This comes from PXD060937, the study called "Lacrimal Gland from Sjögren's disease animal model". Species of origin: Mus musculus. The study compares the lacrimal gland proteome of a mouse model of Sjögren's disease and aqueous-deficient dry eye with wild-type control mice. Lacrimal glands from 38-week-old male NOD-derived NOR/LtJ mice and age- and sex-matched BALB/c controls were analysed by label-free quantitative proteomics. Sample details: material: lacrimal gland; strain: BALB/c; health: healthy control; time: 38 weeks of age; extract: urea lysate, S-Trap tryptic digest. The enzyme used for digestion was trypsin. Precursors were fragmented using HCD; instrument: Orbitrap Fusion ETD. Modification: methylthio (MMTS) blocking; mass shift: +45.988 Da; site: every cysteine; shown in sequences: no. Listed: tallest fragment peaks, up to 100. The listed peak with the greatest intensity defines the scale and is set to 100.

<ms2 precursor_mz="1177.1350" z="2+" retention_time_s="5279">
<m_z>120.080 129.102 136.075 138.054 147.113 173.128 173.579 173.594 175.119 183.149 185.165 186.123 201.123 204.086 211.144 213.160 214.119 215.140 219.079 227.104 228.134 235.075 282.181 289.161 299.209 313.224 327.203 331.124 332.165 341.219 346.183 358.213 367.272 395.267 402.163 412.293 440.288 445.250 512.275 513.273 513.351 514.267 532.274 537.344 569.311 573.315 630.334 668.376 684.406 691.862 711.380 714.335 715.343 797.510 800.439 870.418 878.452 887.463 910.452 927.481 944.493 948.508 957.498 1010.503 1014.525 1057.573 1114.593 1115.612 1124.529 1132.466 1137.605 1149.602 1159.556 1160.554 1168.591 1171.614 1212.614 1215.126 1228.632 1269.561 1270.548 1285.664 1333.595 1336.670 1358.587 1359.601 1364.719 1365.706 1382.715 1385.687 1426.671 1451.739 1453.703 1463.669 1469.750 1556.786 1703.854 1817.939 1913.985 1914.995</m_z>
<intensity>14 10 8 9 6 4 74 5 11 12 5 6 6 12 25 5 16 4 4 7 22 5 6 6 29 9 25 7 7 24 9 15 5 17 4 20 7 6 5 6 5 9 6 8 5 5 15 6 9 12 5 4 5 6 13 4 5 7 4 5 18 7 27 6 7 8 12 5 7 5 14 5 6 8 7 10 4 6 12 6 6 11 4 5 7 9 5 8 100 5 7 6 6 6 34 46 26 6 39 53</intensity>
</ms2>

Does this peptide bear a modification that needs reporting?
No modification to report.

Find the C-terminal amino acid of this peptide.
Residue: arginine (R).

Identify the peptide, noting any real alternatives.
VGGLLPLFSSPGGGGLGSGLGGGLGGGR, 99%

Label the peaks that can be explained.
[(120.080, "imm. F"), (129.102, "a2"), (175.119, "y1"), (183.149, "internal-LP-CO"), (186.123, "a3"), (211.144, "internal-LP"), (214.119, "b3"), (228.134, "internal-GGL"), (289.161, "y3"), (299.209, "a4"), (327.203, "b4"), (341.219, "internal-GGLL"), (346.183, "y4"), (358.213, "internal-PLF"), (412.293, "a5"), (440.288, "b5"), (532.274, "internal-PLFSS"), (537.344, "b6"), (573.315, "y7"), (630.334, "y8"), (691.862, "y18^2"), (800.439, "y10"), (887.463, "y11"), (944.493, "y12"), (957.498, "y23^2"), (1057.573, "y13"), (1114.593, "y14"), (1171.614, "y15"), (1228.632, "y16"), (1285.664, "y17"), (1364.719, "y18-H2O"), (1382.715, "y18"), (1451.739, "y19-H2O"), (1469.750, "y19"), (1556.786, "y20"), (1703.854, "y21"), (1913.985, "y23"), (1914.995, "y23+i")]

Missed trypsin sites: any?
Zero.

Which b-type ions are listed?
b3, b4, b5 and b6.

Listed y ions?
y1, y3, y4, y7, y8, y10, y11, y12, y13, y14, y15, y16, y17, y18, y19, y20, y21 and y23.